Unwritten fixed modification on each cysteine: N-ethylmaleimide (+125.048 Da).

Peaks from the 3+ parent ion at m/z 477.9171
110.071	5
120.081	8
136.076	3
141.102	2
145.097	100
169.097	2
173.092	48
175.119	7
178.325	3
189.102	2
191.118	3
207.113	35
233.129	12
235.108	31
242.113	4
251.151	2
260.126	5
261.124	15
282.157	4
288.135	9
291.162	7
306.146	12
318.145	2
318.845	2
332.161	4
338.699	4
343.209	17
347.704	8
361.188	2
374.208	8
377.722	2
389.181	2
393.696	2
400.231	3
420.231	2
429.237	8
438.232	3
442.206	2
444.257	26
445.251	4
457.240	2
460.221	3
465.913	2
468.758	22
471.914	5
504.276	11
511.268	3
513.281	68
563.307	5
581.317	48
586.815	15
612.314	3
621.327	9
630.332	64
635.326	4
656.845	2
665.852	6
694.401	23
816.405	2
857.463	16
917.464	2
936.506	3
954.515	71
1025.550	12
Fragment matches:
y1 +R 175.119
y3 +PA 343.209
y4 +T 444.257
y5 +H 581.317
y5(2+) 291.162
y6 +L 694.401
y6(2+) 347.704
y7 +Y 857.463
y7(2+) 429.237
y8 +P 954.515
y9 +A 1025.550
y9(2+) 513.281
y10(2+) +F 586.815
y11(2+) +S 630.332
y12(2+) +A 665.852
b2 +TA 173.092
b3 +S 260.126
y5-H2O 563.307
y5-H2O(2+) 282.157
y6-H2O(2+) 338.699
y7-H2O(2+) 420.231
y8-H2O 936.506
y8-H2O(2+) 468.758
y9-H2O(2+) 504.276
y11-H2O(2+) 621.327
y12-H2O(2+) 656.845
b3-H2O 242.113
b4-H2O 389.181
b5-H2O 460.221
a2 145.097
parent-H2O(3+) 471.914
AP-CO internal 141.102
AP internal 169.097
SF-CO internal 207.113
PY-CO internal 233.129
SF internal 235.108
LH internal 251.151
PY internal 261.124
ASF-H2O internal 288.135
ASF internal 306.146
APY internal 332.161
PYL internal 374.208
PYLH internal 511.268
PYLHT internal 612.314
imm H 110.071
imm F 120.081
imm Y 136.076
Match: TASFAPYLHTPAR (firm, 99%)
Modifications: none; Chemical formula: C66H98N18O18; Share of listed intensity explained: 95%; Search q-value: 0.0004; Protein: HECT-type E3 ubiquitin transferase (FGENESH: predicted gene_6.181, A0A0K3CEP6); Protein's organism: Rhodotorula toruloides; Order not shown by the fragments: P11-A12

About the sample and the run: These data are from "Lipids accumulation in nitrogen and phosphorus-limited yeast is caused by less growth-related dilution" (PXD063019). The study covers Yarrowia lipolytica and Rhodotorula toruloides. Sample details: strain: IFO0880; material: cells; method: label-free data-dependent acquisition, Orbitrap Fusion Lumos. The enzyme used for digestion was trypsin. Ions fragmented via HCD.